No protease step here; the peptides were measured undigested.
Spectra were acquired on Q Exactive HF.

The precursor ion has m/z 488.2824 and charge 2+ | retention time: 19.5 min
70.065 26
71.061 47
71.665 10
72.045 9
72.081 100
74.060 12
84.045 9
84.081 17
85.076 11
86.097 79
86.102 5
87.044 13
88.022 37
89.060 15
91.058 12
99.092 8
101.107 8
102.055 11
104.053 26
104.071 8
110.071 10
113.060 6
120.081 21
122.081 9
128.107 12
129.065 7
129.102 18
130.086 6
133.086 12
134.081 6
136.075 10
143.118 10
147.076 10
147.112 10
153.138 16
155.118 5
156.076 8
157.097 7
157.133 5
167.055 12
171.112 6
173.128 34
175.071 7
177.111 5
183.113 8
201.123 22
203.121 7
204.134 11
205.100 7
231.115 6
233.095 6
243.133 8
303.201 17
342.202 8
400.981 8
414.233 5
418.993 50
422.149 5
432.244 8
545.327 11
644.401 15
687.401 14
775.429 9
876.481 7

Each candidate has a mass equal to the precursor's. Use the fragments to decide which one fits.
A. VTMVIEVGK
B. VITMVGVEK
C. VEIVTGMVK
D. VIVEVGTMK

The answer is A, VTMVIEVGK.

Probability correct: 0.99
Identified fragments: 72.081 -> imm(V); 74.060 -> imm(T); 84.045 -> imm(E-H2O); 84.081 -> imm(K-NH3); 86.097 -> imm(L/I); 101.107 -> imm(K); 102.055 -> imm(E); 104.053 -> imm(M); 129.102 -> y1-H2O; 130.086 -> y1-NH3; 147.112 -> y1; 173.128 -> a2; 183.113 -> b2-H2O; 201.123 -> b2; 204.134 -> y2; 303.201 -> y3; 342.202 -> internal VIE; 414.233 -> y4-H2O; 432.244 -> y4; 545.327 -> y5; 644.401 -> y6; 775.429 -> y7; 876.481 -> y8